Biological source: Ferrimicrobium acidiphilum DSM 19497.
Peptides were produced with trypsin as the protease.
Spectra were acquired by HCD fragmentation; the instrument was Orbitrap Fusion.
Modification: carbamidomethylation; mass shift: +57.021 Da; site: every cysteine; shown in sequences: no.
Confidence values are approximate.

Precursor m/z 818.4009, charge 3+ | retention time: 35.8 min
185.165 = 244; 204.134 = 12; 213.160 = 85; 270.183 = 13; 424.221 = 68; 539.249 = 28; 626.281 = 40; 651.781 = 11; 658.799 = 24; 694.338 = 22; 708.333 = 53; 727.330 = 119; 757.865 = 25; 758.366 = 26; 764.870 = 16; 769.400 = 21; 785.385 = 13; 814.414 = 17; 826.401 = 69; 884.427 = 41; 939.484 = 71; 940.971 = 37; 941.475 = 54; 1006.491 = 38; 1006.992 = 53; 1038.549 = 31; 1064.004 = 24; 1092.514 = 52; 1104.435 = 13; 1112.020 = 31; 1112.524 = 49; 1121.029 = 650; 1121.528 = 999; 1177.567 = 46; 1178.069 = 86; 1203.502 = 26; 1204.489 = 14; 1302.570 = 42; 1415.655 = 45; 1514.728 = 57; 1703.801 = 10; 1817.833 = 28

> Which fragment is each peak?
  185.17 a2
  204.13 y2
  213.16 b2
  270.18 b3
  424.22 y4
  539.25 y5
  626.28 y6
  658.80 b12++
  708.33 b13++
  727.33 y7
  757.87 b14++
  758.37 b14++ iso1
  769.40 y14++
  785.39 y22+++
  814.41 b15++
  826.40 y8
  884.43 y16++
  939.48 y9
  940.97 y17++
  941.48 y17++ iso1
  1006.49 y18++
  1006.99 y18++ iso1
  1038.55 y10
  1064.00 y19++
  1092.51 y20++
  1112.02 y21-H2O++
  1112.52 y21-H2O++ iso1
  1121.03 y21++
  1121.53 y21++ iso1
  1177.57 y22++
  1178.07 y22++ iso1
  1415.66 b13
  1514.73 b14

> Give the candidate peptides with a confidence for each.
VIGGDMLDDDREVVLVTSN[+0.9840]GYGK (0.98)